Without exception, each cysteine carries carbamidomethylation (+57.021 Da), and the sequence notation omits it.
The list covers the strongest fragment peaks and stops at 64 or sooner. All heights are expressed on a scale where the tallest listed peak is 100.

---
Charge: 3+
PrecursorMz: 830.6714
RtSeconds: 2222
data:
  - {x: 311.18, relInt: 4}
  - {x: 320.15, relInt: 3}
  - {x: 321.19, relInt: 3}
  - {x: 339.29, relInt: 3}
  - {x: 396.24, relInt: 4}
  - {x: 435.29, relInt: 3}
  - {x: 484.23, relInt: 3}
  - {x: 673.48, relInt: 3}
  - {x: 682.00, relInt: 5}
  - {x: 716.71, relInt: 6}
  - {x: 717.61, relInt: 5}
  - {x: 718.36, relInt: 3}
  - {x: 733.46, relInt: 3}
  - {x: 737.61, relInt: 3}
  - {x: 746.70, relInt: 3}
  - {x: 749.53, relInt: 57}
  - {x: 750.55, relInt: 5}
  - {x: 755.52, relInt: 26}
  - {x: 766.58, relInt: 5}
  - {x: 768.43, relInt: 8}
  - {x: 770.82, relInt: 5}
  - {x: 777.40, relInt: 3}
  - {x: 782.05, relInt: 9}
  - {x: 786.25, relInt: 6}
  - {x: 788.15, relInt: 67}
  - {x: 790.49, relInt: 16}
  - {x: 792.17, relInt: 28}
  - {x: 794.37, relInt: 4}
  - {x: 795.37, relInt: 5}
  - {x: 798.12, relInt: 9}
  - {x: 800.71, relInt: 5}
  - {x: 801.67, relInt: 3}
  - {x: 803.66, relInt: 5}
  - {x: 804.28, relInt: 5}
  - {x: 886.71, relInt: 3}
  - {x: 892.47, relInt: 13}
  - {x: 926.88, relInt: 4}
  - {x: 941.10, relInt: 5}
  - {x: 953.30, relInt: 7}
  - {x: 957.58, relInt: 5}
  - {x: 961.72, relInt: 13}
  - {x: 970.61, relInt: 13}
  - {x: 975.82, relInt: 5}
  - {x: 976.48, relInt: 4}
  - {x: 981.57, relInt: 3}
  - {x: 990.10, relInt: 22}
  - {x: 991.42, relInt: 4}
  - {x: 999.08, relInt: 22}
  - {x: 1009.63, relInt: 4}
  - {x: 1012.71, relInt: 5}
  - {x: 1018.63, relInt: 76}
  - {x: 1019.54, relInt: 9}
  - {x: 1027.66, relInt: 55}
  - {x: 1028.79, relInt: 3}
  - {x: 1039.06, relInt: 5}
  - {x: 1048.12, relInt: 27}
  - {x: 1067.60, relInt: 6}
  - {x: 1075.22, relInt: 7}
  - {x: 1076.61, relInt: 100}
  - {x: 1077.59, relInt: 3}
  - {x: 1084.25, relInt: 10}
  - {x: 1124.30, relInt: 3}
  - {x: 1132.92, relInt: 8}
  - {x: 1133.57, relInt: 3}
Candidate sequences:
  AGPLGGSS[Phospho]YEEEEEEEGGGGGERK (confidence 0.30)
  AGPLGGS[Phospho]SYEEEEEEEGGGGGERK (confidence 0.05)
Observed mass: 2488.992 Da
Peaks accounted for for the first candidate: 682.00 [y13++] | 892.47 [y16++ +YEE] | 975.82 [y17++ +S[Phospho]] | 1048.12 [y19++ +GS] | 1076.61 [y20++ +G] | 1132.92 [y21++ +L] | 788.15 [y22+++ +P] | 339.29 [b4] | 396.24 [b5 +G] | 926.88 [y17-H3PO4++] | 970.61 [y18-H3PO4++] | 999.08 [y19-H3PO4++] | 1027.66 [y20-H3PO4++] | 1084.25 [y21-H3PO4++] | 435.29 [b6-H2O] | 749.53 [b14-H2O++] | 755.52 [y22-H3PO4+++ or y21+++] | 798.12 [parent-H3PO4+++]

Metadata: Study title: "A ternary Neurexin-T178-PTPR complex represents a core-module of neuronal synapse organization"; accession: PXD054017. Species in the dataset: Mus musculus and Rattus norvegicus. Conditions of this sample: material: brain membrane fraction; treatment: affinity purification with anti-NRX1-3; method: Orbitrap Elite, CID top10. The sample was digested using trypsin. Fragmentation = CID. Fragment tolerance: 0.5 m/z.